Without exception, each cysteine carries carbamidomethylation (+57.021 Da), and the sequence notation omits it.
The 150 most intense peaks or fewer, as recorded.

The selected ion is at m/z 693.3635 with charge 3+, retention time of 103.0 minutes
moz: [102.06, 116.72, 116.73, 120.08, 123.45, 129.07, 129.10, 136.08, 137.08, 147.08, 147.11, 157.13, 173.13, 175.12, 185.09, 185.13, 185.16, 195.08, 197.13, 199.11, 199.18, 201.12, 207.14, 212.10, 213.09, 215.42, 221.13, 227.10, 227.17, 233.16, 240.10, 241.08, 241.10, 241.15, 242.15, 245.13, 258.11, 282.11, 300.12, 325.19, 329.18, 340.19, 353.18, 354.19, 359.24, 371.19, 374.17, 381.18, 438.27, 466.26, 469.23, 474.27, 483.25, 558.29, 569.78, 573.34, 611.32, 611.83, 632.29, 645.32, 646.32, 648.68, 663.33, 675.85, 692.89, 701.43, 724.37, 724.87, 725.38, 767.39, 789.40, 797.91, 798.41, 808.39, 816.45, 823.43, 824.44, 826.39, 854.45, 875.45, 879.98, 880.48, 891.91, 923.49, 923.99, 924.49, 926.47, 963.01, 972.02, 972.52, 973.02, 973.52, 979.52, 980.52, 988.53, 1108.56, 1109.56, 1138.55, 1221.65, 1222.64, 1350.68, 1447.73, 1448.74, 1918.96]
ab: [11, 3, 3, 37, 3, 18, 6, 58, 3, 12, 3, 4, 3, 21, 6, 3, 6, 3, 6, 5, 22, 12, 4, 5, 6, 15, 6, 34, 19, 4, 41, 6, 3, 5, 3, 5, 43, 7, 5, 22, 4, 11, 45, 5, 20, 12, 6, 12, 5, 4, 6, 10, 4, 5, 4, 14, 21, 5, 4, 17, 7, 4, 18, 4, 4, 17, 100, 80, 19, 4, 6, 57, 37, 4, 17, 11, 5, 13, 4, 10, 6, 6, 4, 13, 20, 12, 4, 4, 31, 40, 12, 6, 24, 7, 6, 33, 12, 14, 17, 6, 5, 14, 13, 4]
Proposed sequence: EQIIFPEIEYDKVDALR
Match confidence: 99%
Bond coverage: 14 of 16 | Measured neutral mass: 2077.069 Da
Identified fragments: 175.12 y1, 359.24 y3, 474.27 y4, 573.34 y5, 701.43 y6, 816.45 y7, 979.52 y8, 1108.56 y9, 1221.65 y10, 611.32 y10²⁺, 1350.68 y11, 675.85 y11²⁺, 1447.73 y12, 724.37 y12²⁺, 797.91 y13²⁺, 854.45 y14²⁺, 258.11 b2, 371.19 b3, 789.40 y13-NH3²⁺, 240.10 b2-H2O, 241.08 b2-NH3, 353.18 b3-H2O, 466.26 b4-H2O, 102.06 a1, 157.13 int(AL-CO), 185.13 int(AL), 199.11 int(PE-CO), 199.18 int(II-CO), 227.10 int(PE), 227.17 int(II), 242.15 int(QI), 245.13 int(FP), 340.19 int(PEI), 374.17 int(FPE), 469.23 int(PEIE), 632.29 int(PEIEY), 120.08 immonium F, 136.08 immonium Y, 137.08 immonium Y M+1, 241.10 b2-H2O M+1, 354.19 b3-H2O M+1, 611.83 y10²⁺ M+1, 724.87 y12²⁺ M+1, 725.38 y12²⁺ M+2, 798.41 y13²⁺ M+1, 980.52 y8 M+1, 1109.56 y9 M+1, 1222.64 y10 M+1, 1448.74 y12 M+1

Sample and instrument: Proteolytic enzyme: trypsin. Acquisition instrument: Q Exactive HF.